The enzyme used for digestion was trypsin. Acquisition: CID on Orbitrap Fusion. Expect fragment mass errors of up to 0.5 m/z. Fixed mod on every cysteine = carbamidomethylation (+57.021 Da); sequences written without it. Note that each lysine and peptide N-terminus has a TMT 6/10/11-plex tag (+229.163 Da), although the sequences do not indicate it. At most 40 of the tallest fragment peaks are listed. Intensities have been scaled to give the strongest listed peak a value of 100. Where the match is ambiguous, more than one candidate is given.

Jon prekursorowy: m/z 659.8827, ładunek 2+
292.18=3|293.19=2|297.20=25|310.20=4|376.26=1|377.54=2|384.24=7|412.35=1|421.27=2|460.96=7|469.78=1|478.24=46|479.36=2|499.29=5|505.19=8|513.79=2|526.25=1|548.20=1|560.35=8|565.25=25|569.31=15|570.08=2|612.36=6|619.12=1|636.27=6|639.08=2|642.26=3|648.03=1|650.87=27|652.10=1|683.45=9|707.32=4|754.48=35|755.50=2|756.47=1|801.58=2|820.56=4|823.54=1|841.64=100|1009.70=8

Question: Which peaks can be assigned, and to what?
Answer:
b7 841.64
y4 478.24
b6 754.48
parent-H2O++ 650.87
y5 565.25
b5 683.45
b9 1009.70
b4 612.36
y6 636.27
b3 499.29
y8 820.56
y7 707.32
y2 310.20
y2-H2O 292.18
y4 M+1 479.36
b6 M+1 755.50
b7-H2O 823.54

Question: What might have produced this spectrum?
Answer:
#1 VAVLAASPAQY (prob. 0.99)